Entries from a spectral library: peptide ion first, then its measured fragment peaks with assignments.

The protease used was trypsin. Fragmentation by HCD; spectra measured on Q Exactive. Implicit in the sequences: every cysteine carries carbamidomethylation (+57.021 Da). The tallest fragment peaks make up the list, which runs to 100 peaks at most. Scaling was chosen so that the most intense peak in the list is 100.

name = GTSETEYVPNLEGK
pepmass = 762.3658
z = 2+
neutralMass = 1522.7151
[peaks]
* 110.072  2
* 113.071  3
* 120.081  6
* 129.102  10 y1-H2O
* 130.087  2 y1-NH3
* 131.082  7 a2
* 136.076  9 immonium Y
* 141.066  5 b2-H2O
* 143.118  2
* 147.113  4 y1
* 159.076  12 b2
* 166.053  6
* 169.061  2 EG-H2O internal
* 171.076  4 TS-H2O internal
* 173.129  1
* 182.081  2
* 183.076  2
* 185.165  4
* 186.087  5
* 186.123  3 y2-H2O
* 187.072  1 EG internal
* 187.108  1 y2-NH3
* 187.144  2
* 189.087  7 TS internal
* 195.077  2
* 199.071  7 SE-H2O internal
* 200.139  2 NL-CO internal
* 203.103  3 ET-CO internal
* 204.134  17 y2
* 210.087  10
* 212.103  13 PN internal
* 213.087  6 ET-H2O internal
* 213.160  2
* 217.082  14 SE internal
* 228.098  16 b3-H2O
* 228.134  2 NL internal
* 231.097  9 ET internal
* 237.091  4
* 246.108  3 b3
* 256.093  3
* 270.108  2
* 274.104  2
* 282.108  3
* 285.156  2
* 293.112  2 EY internal
* 300.119  8 TSE-H2O internal
* 311.135  3
* 312.119  2
* 315.166  7 y3-H2O
* 318.130  8 TSE internal
* 324.119  1
* 325.187  10 PNL internal
* 329.146  5
* 333.177  11 y3
* 339.130  7
* 342.130  2
* 347.157  2 a4
* 355.161  2
* 357.140  8 b4-H2O
* 375.151  2 b4
* 394.161  5 TEY internal
* 401.167  2
* 422.168  2
* 424.255  2 VPNL internal
* 426.236  3
* 429.162  4
* 440.178  5
* 446.261  7 y4
* 447.173  2 SETE internal
* 454.230  14 PNLE internal
* 458.189  4 b5-H2O
* 505.194  1
* 508.169  2
* 511.253  2 PNLEG internal
* 529.263  2
* 553.298  2
* 560.303  4 y5
* 569.221  4
* 587.230  5 b6-H2O
* 592.225  3
* 605.241  2 b6
* 639.348  5 y6-H2O
* 640.329  4 y6-NH3
* 657.357  100 y6
* 674.329  2 y12-H2O²⁺
* 691.290  2
* 732.283  2
* 750.295  3 b7-H2O
* 756.425  20 y7
* 768.305  2 b7
* 849.364  3 b8-H2O
* 867.371  1 b8
* 919.489  22 y8
* 1030.524  2 y9-H2O
* 1037.504  2
* 1048.531  12 y9
* 1149.580  14 y10
* 1278.618  2 y11
* 1366.649  2
* 1409.693  2
Match confidence: almost certain, 99%

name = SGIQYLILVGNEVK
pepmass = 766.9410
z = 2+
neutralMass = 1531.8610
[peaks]
* 110.072  18
* 120.081  67
* 129.102  48 y1-H2O
* 130.065  4
* 130.086  23 y1-NH3
* 131.118  4
* 136.076  74 immonium Y
* 143.118  20 GI-CO internal
* 145.061  9 b2
* 147.113  53 y1
* 157.133  4
* 159.076  7
* 159.092  7
* 166.053  12
* 171.113  16 GI internal
* 172.072  10 GN internal
* 175.119  9
* 183.149  14
* 185.165  9 LV-CO internal
* 187.108  4
* 187.144  7
* 193.097  9
* 197.128  8
* 199.181  26 LI-CO internal
* 200.139  7
* 201.123  16
* 210.025  7
* 211.144  8
* 213.123  7
* 213.160  7 LV internal
* 215.139  16
* 216.098  8 NE-CO internal
* 227.175  21 LI internal
* 228.134  10
* 230.150  15 a3
* 240.134  14 b3-H2O
* 242.150  28 IQ internal
* 243.134  6
* 244.093  13 NE internal
* 246.181  26 y2
* 247.108  8
* 249.160  23 YL-CO internal
* 258.145  67 b3
* 260.198  13
* 264.134  15 QY-CO internal
* 271.140  10 VGN internal
* 274.119  9
* 275.172  20
* 277.155  17 YL internal
* 292.129  17 QY internal
* 299.171  10 GIQ internal
* 301.114  25 GNE internal
* 341.182  4
* 343.162  7 NEV internal
* 357.214  12 y3-H2O
* 358.210  8 a4
* 360.191  7
* 369.176  7 b4-NH3
* 375.223  7 y3
* 376.187  8
* 383.155  7
* 386.204  33 b4
* 388.186  16
* 390.239  9 YLI internal
* 393.214  10
* 400.183  26 VGNE internal
* 405.214  21 IQY internal
* 419.156  7
* 454.266  8
* 458.300  13
* 489.269  14 y4
* 496.241  7
* 501.271  12
* 503.323  7 YLIL internal
* 504.247  18
* 513.266  10
* 514.230  9
* 521.271  13 a5
* 531.257  10 b5-H2O
* 532.241  8 b5-NH3
* 534.291  6
* 546.289  96 y5
* 549.267  22 b5
* 617.329  14
* 626.350  8
* 629.363  11 y11-H2O²⁺
* 634.358  8 a6
* 644.339  8 b6-H2O
* 645.358  64 y6
* 662.350  24 b6
* 741.410  8 y7-NH3
* 758.441  100 y7
* 775.430  9 b7
* 871.525  86 y8
* 888.518  7 b8
* 975.523  5
* 984.609  68 y9
* 1147.672  54 y10
* 1258.701  9 y11-NH3
* 1275.718  10
Match confidence: almost certain, 99%